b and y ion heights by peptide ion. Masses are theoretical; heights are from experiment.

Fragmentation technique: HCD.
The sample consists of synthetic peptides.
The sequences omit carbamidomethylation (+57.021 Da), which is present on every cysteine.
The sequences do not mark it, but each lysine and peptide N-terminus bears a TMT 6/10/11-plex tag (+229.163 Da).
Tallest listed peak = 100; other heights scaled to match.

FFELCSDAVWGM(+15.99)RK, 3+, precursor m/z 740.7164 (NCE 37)
	moz=1844.8661 h=6 assignment=b13
	moz=1843.9032 h=4 assignment=y13
	moz=1541.7296 h=2 assignment=b11
	moz=1484.7081 h=2 assignment=b10
	moz=1454.7081 h=2 assignment=y10
	moz=1298.6288 h=35 assignment=b9
	moz=1207.6455 h=2 assignment=y8
	moz=1199.5604 h=50 assignment=b8
	moz=1128.5233 h=100 assignment=b7
	moz=1013.4964 h=9 assignment=b6
	moz=926.4644 h=19 assignment=b5
	moz=922.9367 h=11 assignment=b13++
	moz=922.4553 h=19 assignment=y13++
	moz=848.9211 h=4 assignment=y12++
	moz=784.3998 h=7 assignment=y11++
	moz=766.4337 h=63 assignment=b4
	moz=727.8577 h=4 assignment=y10++
	moz=653.3496 h=76 assignment=b3
	moz=647.8424 h=2 assignment=y9++
	moz=546.8129 h=37 assignment=y7++
	moz=532.3768 h=4 assignment=y2
	moz=524.3070 h=26 assignment=b2
	moz=461.7602 h=7 assignment=y5++
	moz=377.2386 h=61 assignment=b1
	moz=376.2757 h=41 assignment=y1
	moz=368.7205 h=2 assignment=y4++
	moz=266.6920 h=15 assignment=y2++

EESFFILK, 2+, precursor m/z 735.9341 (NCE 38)
	moz=1112.6553 h=11 assignment=y7
	moz=1095.5924 h=16 assignment=b7
	moz=982.5083 h=35 assignment=b6
	moz=896.5807 h=9 assignment=y5
	moz=869.4243 h=57 assignment=b5
	moz=749.5123 h=21 assignment=y4
	moz=722.3558 h=33 assignment=b4
	moz=602.4438 h=46 assignment=y3
	moz=575.2874 h=30 assignment=b3
	moz=489.3598 h=60 assignment=y2
	moz=488.2554 h=33 assignment=b2
	moz=376.2757 h=100 assignment=y1
	moz=359.2128 h=35 assignment=b1

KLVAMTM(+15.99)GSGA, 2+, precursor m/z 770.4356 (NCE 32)
	moz=1249.7412 h=2 assignment=b7
	moz=1102.7058 h=17 assignment=b6
	moz=1001.6582 h=27 assignment=b5
	moz=870.6177 h=35 assignment=b4
	moz=799.5806 h=28 assignment=b3
	moz=725.9117 h=22 assignment=b10++
	moz=700.5121 h=20 assignment=b2
	moz=697.4010 h=38 assignment=b9++
	moz=653.8850 h=45 assignment=b8++
	moz=625.3743 h=40 assignment=b7++
	moz=587.4281 h=27 assignment=b1
	moz=551.8566 h=100 assignment=b6++
	moz=539.2130 h=7 assignment=y6
	moz=501.3327 h=62 assignment=b5++
	moz=438.1653 h=7 assignment=y5
	moz=291.1299 h=4 assignment=y4
	moz=234.1084 h=9 assignment=y3
	moz=147.0764 h=12 assignment=y2

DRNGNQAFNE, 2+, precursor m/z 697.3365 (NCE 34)
	moz=1132.5697 h=12 assignment=b8
	moz=1049.4760 h=15 assignment=y9
	moz=985.5013 h=23 assignment=b7
	moz=914.4642 h=14 assignment=b6
	moz=786.4056 h=10 assignment=b5
	moz=623.8099 h=88 assignment=b9++
	moz=566.7885 h=76 assignment=b8++
	moz=501.2982 h=4 assignment=b2
	moz=493.2543 h=100 assignment=b7++
	moz=457.7357 h=69 assignment=b6++
	moz=409.1718 h=7 assignment=y3
	moz=393.7064 h=20 assignment=b5++
	moz=345.1971 h=39 assignment=b1
	moz=262.1034 h=30 assignment=y2
	moz=148.0604 h=10 assignment=y1

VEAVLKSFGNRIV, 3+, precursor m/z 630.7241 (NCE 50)
	moz=1561.9264 h=3 assignment=y12
	moz=1262.7782 h=4 assignment=y9
	moz=1149.6942 h=6 assignment=y8
	moz=792.4363 h=16 assignment=y7
	moz=781.4668 h=3 assignment=y12++
	moz=752.4504 h=10 assignment=b10++
	moz=741.4708 h=26 assignment=b5
	moz=705.4042 h=10 assignment=y6
	moz=695.4290 h=6 assignment=b9++
	moz=628.3867 h=66 assignment=b4
	moz=593.3840 h=11 assignment=b7++
	moz=575.3507 h=4 assignment=y8++
	moz=558.3358 h=9 assignment=y5
	moz=549.8680 h=20 assignment=b6++
	moz=529.3184 h=100 assignment=b3
	moz=501.3144 h=27 assignment=y4
	moz=458.2812 h=98 assignment=b2
	moz=387.2714 h=10 assignment=y3
	moz=329.2386 h=56 assignment=b1
	moz=231.1703 h=28 assignment=y2
	moz=118.0863 h=4 assignment=y1

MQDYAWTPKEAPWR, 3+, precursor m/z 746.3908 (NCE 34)
	moz=1213.6891 h=8 assignment=y8
	moz=1125.5237 h=12 assignment=b7
	moz=1112.6414 h=28 assignment=y7
	moz=1032.0267 h=16 assignment=b13++
	moz=1024.4760 h=17 assignment=b6
	moz=938.9808 h=13 assignment=y13++
	moz=890.4606 h=22 assignment=b11++
	moz=874.9515 h=7 assignment=y12++
	moz=854.9421 h=33 assignment=b10++
	moz=838.3967 h=61 assignment=b5
	moz=817.4380 h=52 assignment=y11++
	moz=790.4208 h=12 assignment=b9++
	moz=767.3596 h=31 assignment=b4
	moz=735.9064 h=13 assignment=y10++
	moz=700.3878 h=13 assignment=y9++
	moz=658.3307 h=9 assignment=y5
	moz=607.3481 h=23 assignment=y8++
	moz=604.2962 h=100 assignment=b3
	moz=556.8243 h=57 assignment=y7++
	moz=529.2881 h=57 assignment=y4
	moz=489.2693 h=14 assignment=b2
	moz=458.2510 h=21 assignment=y3
	moz=361.2107 h=26 assignment=b1
	moz=175.1190 h=49 assignment=y1

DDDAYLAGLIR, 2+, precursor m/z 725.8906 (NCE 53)
	moz=1050.4941 h=1 assignment=b8
	moz=993.4727 h=2 assignment=b7
	moz=922.4355 h=6 assignment=b6
	moz=876.5302 h=4 assignment=y8
	moz=809.3515 h=33 assignment=b5
	moz=646.2881 h=54 assignment=b4
	moz=642.4297 h=2 assignment=y6
	moz=575.2510 h=100 assignment=b3
	moz=529.3456 h=4 assignment=y5
	moz=460.2241 h=26 assignment=b2
	moz=458.3085 h=5 assignment=y4
	moz=401.2871 h=2 assignment=y3
	moz=345.1971 h=20 assignment=b1
	moz=288.2030 h=6 assignment=y2
	moz=175.1190 h=60 assignment=y1

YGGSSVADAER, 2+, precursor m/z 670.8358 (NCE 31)
	moz=966.4730 h=60 assignment=b8
	moz=948.4381 h=20 assignment=y10
	moz=375.1987 h=100 assignment=y3
	moz=175.1190 h=60 assignment=y1

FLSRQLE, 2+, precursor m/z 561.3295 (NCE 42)
	moz=745.4203 h=30 assignment=y6
	moz=733.4558 h=37 assignment=b4
	moz=632.3362 h=21 assignment=y5
	moz=577.3547 h=66 assignment=b3
	moz=545.3042 h=12 assignment=y4
	moz=490.3227 h=90 assignment=b2
	moz=487.8029 h=14 assignment=b6++
	moz=431.2608 h=26 assignment=b5++
	moz=389.2031 h=8 assignment=y3
	moz=377.2386 h=100 assignment=b1
	moz=367.2315 h=84 assignment=b4++
	moz=261.1445 h=19 assignment=y2
	moz=148.0604 h=42 assignment=y1